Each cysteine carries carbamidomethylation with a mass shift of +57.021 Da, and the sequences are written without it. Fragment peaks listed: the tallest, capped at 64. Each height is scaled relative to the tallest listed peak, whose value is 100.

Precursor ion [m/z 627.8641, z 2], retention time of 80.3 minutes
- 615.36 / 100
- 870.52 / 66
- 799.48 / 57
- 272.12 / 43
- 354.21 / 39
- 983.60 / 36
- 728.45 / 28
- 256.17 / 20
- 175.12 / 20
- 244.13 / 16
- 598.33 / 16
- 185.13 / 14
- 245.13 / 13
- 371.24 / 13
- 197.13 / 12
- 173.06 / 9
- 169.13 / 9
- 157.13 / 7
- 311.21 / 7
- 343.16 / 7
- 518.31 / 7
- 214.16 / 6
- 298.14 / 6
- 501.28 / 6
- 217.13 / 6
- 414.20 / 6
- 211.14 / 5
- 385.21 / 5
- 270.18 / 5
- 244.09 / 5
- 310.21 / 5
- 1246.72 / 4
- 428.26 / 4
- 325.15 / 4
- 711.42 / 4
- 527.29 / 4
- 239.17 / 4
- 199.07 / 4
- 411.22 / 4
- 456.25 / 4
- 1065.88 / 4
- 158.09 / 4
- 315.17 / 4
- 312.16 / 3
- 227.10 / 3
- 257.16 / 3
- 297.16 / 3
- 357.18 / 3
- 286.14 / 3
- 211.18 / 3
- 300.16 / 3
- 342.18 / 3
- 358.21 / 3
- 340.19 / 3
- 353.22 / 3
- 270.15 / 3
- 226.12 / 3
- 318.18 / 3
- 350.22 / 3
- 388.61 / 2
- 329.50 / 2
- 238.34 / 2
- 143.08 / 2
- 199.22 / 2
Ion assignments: 175.12 (y1 +R); 371.24 (y3 +PV); 518.31 (y4 +F); 615.36 (y5 +P); 728.45 (y6 +L); 799.48 (y7 +A); 870.52 (y8 +A); 983.60 (y9 +L); 173.06 (b2 +DG); 272.12 (b3 +V); 385.21 (b4 +L); 456.25 (b5 +A); 527.29 (b6 +A); 158.09 (y1-NH3); 257.16 (y2-NH3); 354.21 (y3-NH3); 501.28 (y4-NH3); 598.33 (y5-NH3); 711.42 (y6-NH3); 244.13 (a3); 143.08 (AA internal); 157.13 (LA-CO internal); 169.13 (PV-CO internal); 185.13 (LA internal); 197.13 (PV internal); 211.14 (LP internal); 217.13 (PF-CO internal); 245.13 (PF internal); 256.17 (LAA internal); 270.18 (GVL internal); 342.18 (PFP internal); 358.21 (LPF internal)
Rank 1: DGVLAALPFPVR - near certain, 99%
Elemental formula: C59H95N15O15; Mass error: +0.4 ppm; Protein: Failed axon connections (MMYC01_206376, A0A175W463); Protein's organism: Madurella mycetomatis; Stretches of unproven order: D1-G2, P10-V11

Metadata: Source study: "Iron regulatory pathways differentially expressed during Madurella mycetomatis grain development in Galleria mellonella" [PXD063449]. The sample derives from Madurella mycetomatis. Experimental condition: strain: MM55; material: mycelia; treatment: iron limitation; time: 7 days; medium: iron-deplete yeast nitrogen base with glucose and glutamine, pH 6.5; extract: SDS lysate, FASP tryptic digest. Protease: trypsin. Recorded with HCD fragmentation (instrument: Q Exactive).